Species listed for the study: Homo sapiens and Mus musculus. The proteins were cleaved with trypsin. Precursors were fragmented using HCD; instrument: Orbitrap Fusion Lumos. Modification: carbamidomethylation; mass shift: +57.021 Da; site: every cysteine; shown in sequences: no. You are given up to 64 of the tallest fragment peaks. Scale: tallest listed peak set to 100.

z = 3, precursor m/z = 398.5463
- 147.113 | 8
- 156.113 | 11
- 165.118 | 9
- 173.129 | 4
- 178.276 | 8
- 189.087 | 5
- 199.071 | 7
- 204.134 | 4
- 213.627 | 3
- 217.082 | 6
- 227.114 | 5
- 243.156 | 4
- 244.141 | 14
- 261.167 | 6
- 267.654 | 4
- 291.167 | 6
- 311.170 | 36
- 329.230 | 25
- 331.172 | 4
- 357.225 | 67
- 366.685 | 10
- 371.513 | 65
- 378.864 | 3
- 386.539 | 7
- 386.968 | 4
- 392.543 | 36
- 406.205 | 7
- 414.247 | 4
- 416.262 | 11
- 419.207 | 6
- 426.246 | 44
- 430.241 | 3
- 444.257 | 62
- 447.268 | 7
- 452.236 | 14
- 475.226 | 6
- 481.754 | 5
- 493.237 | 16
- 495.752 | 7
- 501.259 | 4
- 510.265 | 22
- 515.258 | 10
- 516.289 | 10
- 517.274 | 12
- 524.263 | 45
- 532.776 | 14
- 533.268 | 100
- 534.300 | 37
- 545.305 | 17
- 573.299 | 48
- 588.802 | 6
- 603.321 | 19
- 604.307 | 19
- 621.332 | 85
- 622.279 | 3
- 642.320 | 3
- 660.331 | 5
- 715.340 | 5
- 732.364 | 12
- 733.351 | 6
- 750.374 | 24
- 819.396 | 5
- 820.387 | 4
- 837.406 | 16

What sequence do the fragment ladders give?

Converting the precursor at m/z 398.5463 (3+) to neutral mass gives 1192.617 Da.

y ladder as read from the C-terminus, with water plus a proton (19.018) as the base:
y1 147.113: +128.095 = K
y2 204.134: +57.021 = G
y3 291.167: +87.033 = S
y4 447.268: +156.101 = R
y5 534.300: +87.032 = S
y6 621.332: +87.032 = S
y7 750.374: +129.042 = E
y8 837.406: +87.032 = S
Spacing between the final y ion and MH+: 356.22 = a stretch of undetermined residues

b series read N-terminus first; origin at a proton (1.007):
b2 244.141: +243.134 = maybe D + K, or R + S; order not shown
b3 357.225: +113.084 = L/I
b4 444.257: +87.032 = S
b5 573.299: +129.042 = E
b6 660.331: +87.032 = S

What the steps support is (243.134 Da)LSESSRSGK; they leave the rest open. Read L as L or I.

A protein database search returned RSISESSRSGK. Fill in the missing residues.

- RS: calculated 243.133, observed 243.134
Peptide mass: 1192.616 Da (calculated).

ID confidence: secure
Explained peaks: y1 147.113, y2 204.134, y3 291.167, y4 447.268, y5 534.300, y5^2 267.654, y6 621.332, y6^2 311.170, y7 750.374, y8 837.406, y8^2 419.207, b2 244.141, b3 357.225, b4 444.257, b5 573.299, b6 660.331, b8^2 452.236, b9^2 495.752, b10^2 524.263, y4-NH3 430.241, y5-H2O 516.289, y5-NH3 517.274, y6-H2O 603.321, y6-NH3 604.307, y7-H2O 732.364, y7-NH3 733.351, y7-H2O^2 366.685, y8-H2O 819.396, y8-NH3 820.387, y10-H2O^2 510.265, b2-NH3 227.114, b4-H2O 426.246, b4-H2O^2 213.627, b6-H2O 642.320, b10-H2O^2 515.258, a3 329.230, a4 416.262, a5 545.305, prec-H2O^3 392.543, internal SE-CO 189.087, internal SE-H2O 199.071, internal SE 217.082, internal SSR 331.172